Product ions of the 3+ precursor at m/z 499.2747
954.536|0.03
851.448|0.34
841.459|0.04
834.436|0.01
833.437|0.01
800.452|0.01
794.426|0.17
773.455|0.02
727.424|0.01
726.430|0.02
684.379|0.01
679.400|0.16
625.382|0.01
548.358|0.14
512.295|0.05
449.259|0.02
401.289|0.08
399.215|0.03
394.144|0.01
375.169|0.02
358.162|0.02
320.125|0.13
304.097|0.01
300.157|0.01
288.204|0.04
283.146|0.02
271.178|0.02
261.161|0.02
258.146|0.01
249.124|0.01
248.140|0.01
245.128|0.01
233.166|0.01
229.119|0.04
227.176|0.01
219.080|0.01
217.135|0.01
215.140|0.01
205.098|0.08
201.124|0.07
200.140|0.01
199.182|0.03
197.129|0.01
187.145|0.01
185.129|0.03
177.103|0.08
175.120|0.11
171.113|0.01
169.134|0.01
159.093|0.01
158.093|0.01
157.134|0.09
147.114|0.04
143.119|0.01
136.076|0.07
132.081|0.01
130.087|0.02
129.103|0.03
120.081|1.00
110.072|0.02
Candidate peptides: {"ALDLELDTILSHR": "very likely"}
Chemical formula: C65H110N18O22
Theoretical neutral mass: 1494.8042 Da
Bond coverage: 9 of 12
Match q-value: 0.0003
Measured neutral mass: 1494.802 Da
Order not shown by the fragments: A1-L2, L4-E5, S11-H12
Assigned peaks:
954.536|0.03 (y8)
851.448|0.34 (n/a)
841.459|0.04 (y7)
834.436|0.01 (n/a)
833.437|0.01 (n/a)
800.452|0.01 (n/a)
794.426|0.17 (n/a)
773.455|0.02 (n/a)
727.424|0.01 (n/a)
726.430|0.02 (y6)
684.379|0.01 (n/a)
679.400|0.16 (n/a)
625.382|0.01 (y5)
548.358|0.14 (n/a)
512.295|0.05 (y4)
449.259|0.02 (n/a)
401.289|0.08 (n/a)
399.215|0.03 (y3)
394.144|0.01 (n/a)
375.169|0.02 (n/a)
358.162|0.02 (n/a)
320.125|0.13 (n/a)
304.097|0.01 (n/a)
300.157|0.01 (b3)
288.204|0.04 (n/a)
283.146|0.02 (n/a)
271.178|0.02 (n/a)
261.161|0.02 (n/a)
258.146|0.01 (n/a)
249.124|0.01 (n/a)
248.140|0.01 (y4-NH3++)
245.128|0.01 (n/a)
233.166|0.01 (n/a)
229.119|0.04 (n/a)
227.176|0.01 (n/a)
219.080|0.01 (n/a)
217.135|0.01 (n/a)
215.140|0.01 (n/a)
205.098|0.08 (n/a)
201.124|0.07 (n/a)
200.140|0.01 (n/a)
199.182|0.03 (n/a)
197.129|0.01 (n/a)
187.145|0.01 (n/a)
185.129|0.03 (b2)
177.103|0.08 (n/a)
175.120|0.11 (y1)
171.113|0.01 (n/a)
169.134|0.01 (n/a)
159.093|0.01 (n/a)
158.093|0.01 (y1-NH3)
157.134|0.09 (a2)
147.114|0.04 (n/a)
143.119|0.01 (n/a)
136.076|0.07 (n/a)
132.081|0.01 (n/a)
130.087|0.02 (n/a)
129.103|0.03 (n/a)
120.081|1.00 (n/a)
110.072|0.02 (immonium H)
Probably mixed in: FGDMFLLR, 2+, precursor 499.76. Ions: 205.098 = b2; 288.204 = y2; 320.125 = b3; 401.289 = y3; 548.358 = y4; 679.400 = y5; 794.426 = y6; 851.448 = y7

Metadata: The digestion used trypsin. MS/MS fragmentation: HCD.